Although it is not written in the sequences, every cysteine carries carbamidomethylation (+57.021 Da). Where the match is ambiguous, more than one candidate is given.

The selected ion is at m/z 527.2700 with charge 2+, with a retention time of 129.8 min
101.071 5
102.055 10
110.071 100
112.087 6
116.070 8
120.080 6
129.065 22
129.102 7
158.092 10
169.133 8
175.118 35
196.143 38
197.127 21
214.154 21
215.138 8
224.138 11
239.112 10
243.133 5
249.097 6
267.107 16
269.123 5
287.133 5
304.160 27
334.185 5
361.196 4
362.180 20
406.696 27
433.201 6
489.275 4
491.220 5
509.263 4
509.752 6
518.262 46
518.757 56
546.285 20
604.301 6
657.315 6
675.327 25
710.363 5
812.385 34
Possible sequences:
1) QIHELEER, almost certain
Elemental formula: C44H72N14O16 | Explained intensity: 79% | Backbone bonds with an ion: 6 of 7 | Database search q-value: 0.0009 | Residues whose order the peaks leave open: Q1-I2
Explained peaks:
101.071 5 a_1
102.055 10 immonium E
110.071 100 immonium H
112.087 6 immonium R-NH3
116.070 8 n/a
120.080 6 n/a
129.065 22 n/a
129.102 7 n/a
158.092 10 y_1-NH3
169.133 8 n/a
175.118 35 y_1
196.143 38 n/a
197.127 21 n/a
214.154 21 a_2
215.138 8 internal EL-CO
224.138 11 b_2-H2O
239.112 10 internal HE-CO
243.133 5 internal EL
249.097 6 internal HE-H2O
267.107 16 internal HE
269.123 5 n/a
287.133 5 y_2-NH3
304.160 27 y_2
334.185 5 n/a
361.196 4 b_3-H2O
362.180 20 b_3-NH3
406.696 27 y_6++
433.201 6 y_3
489.275 4 n/a
491.220 5 b_4-NH3
509.263 4 n/a
509.752 6 n/a
518.262 46 precursor-H2O++
518.757 56 precursor-NH3++
546.285 20 y_4
604.301 6 b_5-NH3
657.315 6 y_5-H2O
675.327 25 y_5
710.363 5 n/a
812.385 34 y_6

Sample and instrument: The analysed material came from Brugia malayi. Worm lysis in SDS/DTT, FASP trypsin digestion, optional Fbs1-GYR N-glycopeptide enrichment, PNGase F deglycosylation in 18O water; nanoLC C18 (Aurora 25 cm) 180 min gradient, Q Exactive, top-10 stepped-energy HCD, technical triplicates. Sample conditions: material: whole worms; time: adult male; treatment: PNGase F deglycosylation in 18O water; extract: total tryptic peptides (no enrichment). Proteolysis: trypsin. Acquisition was done on Q Exactive.